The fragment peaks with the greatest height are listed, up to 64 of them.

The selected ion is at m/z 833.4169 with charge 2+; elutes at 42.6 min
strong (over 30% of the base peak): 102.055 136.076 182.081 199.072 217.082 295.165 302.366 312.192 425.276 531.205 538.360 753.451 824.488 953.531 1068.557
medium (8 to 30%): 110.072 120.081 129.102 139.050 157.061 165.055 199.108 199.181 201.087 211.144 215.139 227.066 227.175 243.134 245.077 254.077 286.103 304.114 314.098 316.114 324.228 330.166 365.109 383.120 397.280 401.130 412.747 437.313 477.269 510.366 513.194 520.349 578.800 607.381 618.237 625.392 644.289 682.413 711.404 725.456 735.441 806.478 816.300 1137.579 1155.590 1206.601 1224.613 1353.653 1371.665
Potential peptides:
1) TPLIISGAAEDSSELY | 99%
Formula: C73H116N16O28
Calculated mass: 1664.8145 Da
Mass error: +2.8 ppm
Source protein: Protein translocase subunit SecA (secA, Q5ZVH7)
Position in protein: 221-236
Protein's organism: Legionella pneumophila
Neutral mass: 1664.819 Da
Cleavage: one end was not made by the enzyme
Peaks accounted for:
mz,ion
182.081,y1+
295.165,y2+
199.108,b2+
312.192,b3+
425.276,b4+
538.360,b5+
625.392,b6+
682.413,b7+
753.451,b8+
824.488,b9+
953.531,b10+
1068.557,b11+
1155.590,b12+
1371.665,b14+
520.349,b5-H2O+
607.381,b6-H2O+
735.441,b8-H2O+
806.478,b9-H2O+
1137.579,b12-H2O+
1224.613,b13-H2O+
1353.653,b14-H2O+
397.280,a4+
510.366,a5+
725.456,a8+
199.072,internal-SE-H2O
199.181,internal-LI-CO
201.087,internal-AE
211.144,internal-PL
215.139,internal-EL-CO
217.082,internal-SE
227.066,internal-ED-H2O
227.175,internal-LI
243.134,internal-EL
245.077,internal-ED
286.103,internal-SSE-H2O
304.114,internal-SSE
316.114,internal-AED
324.228,internal-PLI
330.166,internal-SEL
437.313,internal-PLII
102.055,immonium E
136.076,immonium Y

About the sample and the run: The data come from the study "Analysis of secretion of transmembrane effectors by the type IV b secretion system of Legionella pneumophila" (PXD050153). Organism: Legionella pneumophila. Protein cleavage by trypsin. Data were collected with HCD fragmentation on Q Exactive.